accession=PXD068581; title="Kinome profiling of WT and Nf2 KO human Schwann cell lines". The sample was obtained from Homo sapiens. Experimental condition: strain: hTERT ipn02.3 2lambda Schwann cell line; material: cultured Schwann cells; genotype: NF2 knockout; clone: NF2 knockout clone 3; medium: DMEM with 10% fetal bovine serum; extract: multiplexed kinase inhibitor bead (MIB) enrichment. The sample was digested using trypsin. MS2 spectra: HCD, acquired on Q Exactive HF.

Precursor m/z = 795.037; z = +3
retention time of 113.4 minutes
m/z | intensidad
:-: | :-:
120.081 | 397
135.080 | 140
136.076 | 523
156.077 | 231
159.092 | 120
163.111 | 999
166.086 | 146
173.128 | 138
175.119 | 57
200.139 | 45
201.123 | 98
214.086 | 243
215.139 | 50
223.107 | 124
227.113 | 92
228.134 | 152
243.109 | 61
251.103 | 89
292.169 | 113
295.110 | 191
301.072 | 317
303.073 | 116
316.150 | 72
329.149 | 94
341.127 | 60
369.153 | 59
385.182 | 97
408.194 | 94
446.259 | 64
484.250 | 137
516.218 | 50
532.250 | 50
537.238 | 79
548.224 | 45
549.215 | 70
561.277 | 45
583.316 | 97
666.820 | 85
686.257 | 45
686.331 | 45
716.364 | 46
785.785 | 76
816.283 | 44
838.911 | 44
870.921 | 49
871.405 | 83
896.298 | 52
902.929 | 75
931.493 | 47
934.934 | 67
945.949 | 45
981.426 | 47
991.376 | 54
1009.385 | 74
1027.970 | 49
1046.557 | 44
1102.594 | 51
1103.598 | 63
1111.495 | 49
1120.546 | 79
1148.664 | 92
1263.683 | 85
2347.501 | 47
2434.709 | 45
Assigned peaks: [(166.09, "y_1 +F"), (329.15, "y_2 +Y"), (295.11, "b_2 +FM[+15.9949]"), (408.19, "b_3 +L"), (537.24, "b_4 +E"), (934.93, "b_15^2"), (120.08, "immonium F"), (136.08, "immonium Y")]
Putative peptide: FM[+15.9949]LEPDPEHRPDIFQVSYF (confidence 90%)
Modifications: oxidation on M2
Elemental formula: C111H155N25O32S
Calculated mass: 2382.0991 Da
Matched intensity: 22%
Source protein: BMP-2-inducible protein kinase (BMP2K, Q9NSY1)
Location: 296-314
Organism: Homo sapiens
Precursor neutral mass: 2382.089 Da